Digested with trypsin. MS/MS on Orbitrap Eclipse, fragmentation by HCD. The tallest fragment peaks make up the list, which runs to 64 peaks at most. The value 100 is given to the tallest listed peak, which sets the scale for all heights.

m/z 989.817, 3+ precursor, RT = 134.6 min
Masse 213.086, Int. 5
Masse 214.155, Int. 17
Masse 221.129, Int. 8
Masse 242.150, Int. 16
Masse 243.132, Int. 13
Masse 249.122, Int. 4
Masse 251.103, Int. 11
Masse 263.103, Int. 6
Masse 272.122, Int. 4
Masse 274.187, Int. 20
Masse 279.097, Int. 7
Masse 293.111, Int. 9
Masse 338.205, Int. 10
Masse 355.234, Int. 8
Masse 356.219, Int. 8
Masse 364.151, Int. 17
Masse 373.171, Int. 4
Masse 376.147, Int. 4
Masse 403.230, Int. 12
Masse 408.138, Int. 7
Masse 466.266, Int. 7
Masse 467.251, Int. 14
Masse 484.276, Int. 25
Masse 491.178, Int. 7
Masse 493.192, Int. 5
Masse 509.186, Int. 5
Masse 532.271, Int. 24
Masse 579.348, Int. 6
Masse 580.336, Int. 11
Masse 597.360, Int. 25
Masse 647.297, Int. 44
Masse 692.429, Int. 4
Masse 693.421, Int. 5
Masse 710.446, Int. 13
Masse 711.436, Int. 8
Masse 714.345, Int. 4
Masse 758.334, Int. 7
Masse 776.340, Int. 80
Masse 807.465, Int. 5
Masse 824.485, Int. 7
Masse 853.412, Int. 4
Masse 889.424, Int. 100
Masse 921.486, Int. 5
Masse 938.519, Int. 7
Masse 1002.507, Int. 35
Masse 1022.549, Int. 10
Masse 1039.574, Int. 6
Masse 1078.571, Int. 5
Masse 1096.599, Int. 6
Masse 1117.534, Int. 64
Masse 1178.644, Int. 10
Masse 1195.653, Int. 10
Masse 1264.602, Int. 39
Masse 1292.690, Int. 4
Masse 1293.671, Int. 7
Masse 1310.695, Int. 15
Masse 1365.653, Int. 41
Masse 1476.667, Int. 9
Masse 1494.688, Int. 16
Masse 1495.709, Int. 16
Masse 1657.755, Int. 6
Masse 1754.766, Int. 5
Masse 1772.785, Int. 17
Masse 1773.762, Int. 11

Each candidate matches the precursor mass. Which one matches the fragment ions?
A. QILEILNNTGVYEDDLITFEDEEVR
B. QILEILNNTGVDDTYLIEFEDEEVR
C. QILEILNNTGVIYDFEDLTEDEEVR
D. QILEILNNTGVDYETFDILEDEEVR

Selected: D, QILEILNNTGVDYETFDILEDEEVR.

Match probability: 99%
Peaks accounted for: 274.19 = y2, 403.23 = y3, 532.27 = y4, 647.30 = y5, 776.34 = y6, 889.42 = y7, 1002.51 = y8, 1117.53 = y9, 1264.60 = y10, 1365.65 = y11, 1494.69 = y12, 1657.76 = y13, 1772.79 = y14, 242.15 = b2, 355.23 = b3, 484.28 = b4, 597.36 = b5, 710.45 = b6, 824.49 = b7, 938.52 = b8, 1039.57 = b9, 1096.60 = b10, 1310.70 = b12, 758.33 = y6-H2O, 1754.77 = y14-H2O, 338.21 = b3-NH3, 466.27 = b4-H2O, 467.25 = b4-NH3, 579.35 = b5-H2O, 580.34 = b5-NH3, 692.43 = b6-H2O, 693.42 = b6-NH3, 807.47 = b7-NH3, 1022.55 = b9-NH3, 1178.64 = b11-NH3, 1292.69 = b12-H2O, 1293.67 = b12-NH3, 214.16 = a2, 221.13 = internal-TF-CO, 243.13 = internal-LE, 249.12 = internal-TF, 251.10 = internal-DY-CO, 263.10 = internal-FD, 272.12 = internal-GVD, 279.10 = internal-DY, 293.11 = internal-YE, 356.22 = internal-ILE, 364.15 = internal-TFD, 373.17 = internal-TGVD, 408.14 = internal-DYE, 493.19 = internal-ETFD, 509.19 = internal-DYET